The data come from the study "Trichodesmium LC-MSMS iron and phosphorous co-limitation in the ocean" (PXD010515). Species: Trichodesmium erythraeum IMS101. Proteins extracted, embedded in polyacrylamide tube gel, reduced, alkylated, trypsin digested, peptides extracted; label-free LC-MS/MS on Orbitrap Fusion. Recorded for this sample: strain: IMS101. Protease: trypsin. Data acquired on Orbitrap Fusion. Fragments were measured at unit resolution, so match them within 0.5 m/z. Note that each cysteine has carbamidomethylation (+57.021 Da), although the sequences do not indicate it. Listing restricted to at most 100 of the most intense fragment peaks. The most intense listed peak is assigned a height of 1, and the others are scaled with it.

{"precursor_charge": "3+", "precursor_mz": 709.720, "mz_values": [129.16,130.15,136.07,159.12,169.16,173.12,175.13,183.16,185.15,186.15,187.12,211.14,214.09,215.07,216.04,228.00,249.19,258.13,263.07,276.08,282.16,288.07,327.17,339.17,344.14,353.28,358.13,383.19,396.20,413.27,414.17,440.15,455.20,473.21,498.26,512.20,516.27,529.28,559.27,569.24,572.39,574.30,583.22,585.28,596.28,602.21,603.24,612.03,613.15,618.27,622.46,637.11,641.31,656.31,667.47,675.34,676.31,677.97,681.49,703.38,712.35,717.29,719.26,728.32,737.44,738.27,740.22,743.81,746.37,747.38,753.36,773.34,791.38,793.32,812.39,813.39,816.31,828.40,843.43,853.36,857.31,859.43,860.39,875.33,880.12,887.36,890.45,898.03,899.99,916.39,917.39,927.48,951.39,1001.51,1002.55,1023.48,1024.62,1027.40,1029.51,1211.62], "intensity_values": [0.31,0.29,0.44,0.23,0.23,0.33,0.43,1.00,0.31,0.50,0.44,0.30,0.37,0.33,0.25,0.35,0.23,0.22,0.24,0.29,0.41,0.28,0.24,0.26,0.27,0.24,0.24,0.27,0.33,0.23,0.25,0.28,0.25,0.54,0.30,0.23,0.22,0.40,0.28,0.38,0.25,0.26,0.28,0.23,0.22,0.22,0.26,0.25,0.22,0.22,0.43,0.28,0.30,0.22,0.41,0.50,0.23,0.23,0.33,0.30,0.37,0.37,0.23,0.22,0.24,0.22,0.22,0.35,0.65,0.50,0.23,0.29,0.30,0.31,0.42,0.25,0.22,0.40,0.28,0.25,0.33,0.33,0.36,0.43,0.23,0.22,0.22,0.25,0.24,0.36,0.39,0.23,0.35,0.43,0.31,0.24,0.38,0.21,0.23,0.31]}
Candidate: NVIGQEFQPIAAIATTPTGAK
Certainty: confident
PTMs: none
Molecular formula: C95H155N25O30
Share of listed intensity explained: 24%
Protein: Precorrin-3 methyltransferase (Tery_4366, Q10WL6)
Position in protein: 2-22
Taxon: Trichodesmium erythraeum
Residues whose order the peaks leave open: N1-V2, G4-Q5, F7-Q8, P9-I10, P17-T18, G19-K21
Peak labels: 186.15 is a2 | 214.09 is b2 | 258.13 is y3-17 | 327.17 is b3 | 358.13 is y4-18 | 455.20 is y5-18 | 473.21 is y5 | 512.20 is b5 | 574.30 is y6 | 641.31 is b6 | 675.34 is y7 | 676.31 is y7 M+1 | 728.32 is y8-18 | 743.81 is y15^2+ | 746.37 is y8 | 828.40 is b16^2+ | 859.43 is y9 | 916.39 is b8 | 927.48 is b18^2+ | 1001.51 is y11 | 1002.55 is y11 M+1 | 1211.62 is y13